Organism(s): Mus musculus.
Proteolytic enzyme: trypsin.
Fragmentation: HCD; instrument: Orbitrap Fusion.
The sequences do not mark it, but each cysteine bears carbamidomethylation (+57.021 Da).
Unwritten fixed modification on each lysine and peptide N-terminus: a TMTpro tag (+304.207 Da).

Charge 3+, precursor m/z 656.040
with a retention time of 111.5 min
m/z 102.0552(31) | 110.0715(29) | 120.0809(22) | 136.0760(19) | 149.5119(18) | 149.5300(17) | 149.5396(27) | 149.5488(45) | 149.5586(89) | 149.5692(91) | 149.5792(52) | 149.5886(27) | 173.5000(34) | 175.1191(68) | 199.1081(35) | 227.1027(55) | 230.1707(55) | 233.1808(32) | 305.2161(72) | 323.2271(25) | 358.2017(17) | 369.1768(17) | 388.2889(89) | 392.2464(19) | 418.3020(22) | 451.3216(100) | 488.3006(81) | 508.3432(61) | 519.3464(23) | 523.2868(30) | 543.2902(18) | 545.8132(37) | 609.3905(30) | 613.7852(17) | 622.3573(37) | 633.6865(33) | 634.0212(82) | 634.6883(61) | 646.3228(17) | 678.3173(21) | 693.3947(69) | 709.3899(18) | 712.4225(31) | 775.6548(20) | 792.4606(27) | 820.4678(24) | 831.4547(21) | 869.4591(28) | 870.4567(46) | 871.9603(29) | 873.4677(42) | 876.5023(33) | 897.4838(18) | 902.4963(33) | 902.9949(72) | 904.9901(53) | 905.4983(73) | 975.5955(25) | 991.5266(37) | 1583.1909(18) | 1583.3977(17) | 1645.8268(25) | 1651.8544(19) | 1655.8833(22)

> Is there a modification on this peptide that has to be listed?
Nope.

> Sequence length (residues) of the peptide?
The peptide is 12 residues long.

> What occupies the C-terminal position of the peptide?
R, that is, arginine.

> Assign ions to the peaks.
{"y1 +R": 175.12, "y5": 543.29, "y6 +K": 975.60, "y6(2+)": 488.30, "y7(2+) +D": 545.81, "b1 +L": 418.30, "b2 +T": 519.35, "b5 +LED": 876.50, "b6 +D": 991.53, "b7(2+) +K": 712.42, "immonium E": 102.06, "intact tag": 305.22}

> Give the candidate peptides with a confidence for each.
LTLEDDKPAAER
How sure: confident, 99%

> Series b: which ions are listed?
b1, b2, b5, b6 and b7.